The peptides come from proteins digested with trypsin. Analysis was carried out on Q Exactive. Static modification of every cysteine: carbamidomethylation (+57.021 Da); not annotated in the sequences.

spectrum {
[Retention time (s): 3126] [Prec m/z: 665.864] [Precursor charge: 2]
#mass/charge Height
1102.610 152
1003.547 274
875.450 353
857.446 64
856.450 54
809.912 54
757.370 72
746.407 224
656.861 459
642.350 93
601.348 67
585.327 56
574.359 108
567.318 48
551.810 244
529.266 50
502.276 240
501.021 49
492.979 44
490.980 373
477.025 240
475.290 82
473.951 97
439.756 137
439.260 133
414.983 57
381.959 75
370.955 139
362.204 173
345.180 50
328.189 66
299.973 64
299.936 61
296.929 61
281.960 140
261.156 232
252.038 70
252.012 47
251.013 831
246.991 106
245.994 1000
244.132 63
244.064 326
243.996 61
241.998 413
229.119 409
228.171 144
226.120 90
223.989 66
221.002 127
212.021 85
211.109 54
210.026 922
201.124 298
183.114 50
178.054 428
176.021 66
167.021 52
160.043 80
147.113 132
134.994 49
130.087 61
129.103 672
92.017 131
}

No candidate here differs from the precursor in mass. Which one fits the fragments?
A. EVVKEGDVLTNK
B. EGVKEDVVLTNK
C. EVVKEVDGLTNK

Option A, EVVKEGDVLTNK.

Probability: 99%
Fragment assignments:
* 129.10 = y1-H2O
* 130.09 = y1-NH3
* 147.11 = y1
* 201.12 = a2
* 211.11 = b2-H2O
* 229.12 = b2
* 244.13 = y2-NH3
* 261.16 = y2
* 328.19 = b3
* 345.18 = y3-NH3
* 362.20 = y3
* 439.26 = b4-NH3
* 475.29 = y4
* 502.28 = y9^2
* 551.81 = y10^2
* 567.32 = b5-H2O
* 574.36 = y5
* 585.33 = b5
* 601.35 = y11^2
* 642.35 = b6
* 656.86 = precursor-H2O^2
* 746.41 = y7
* 757.37 = b7
* 856.45 = b8
* 857.45 = y8-H2O
* 875.45 = y8
* 1003.55 = y9
* 1102.61 = y10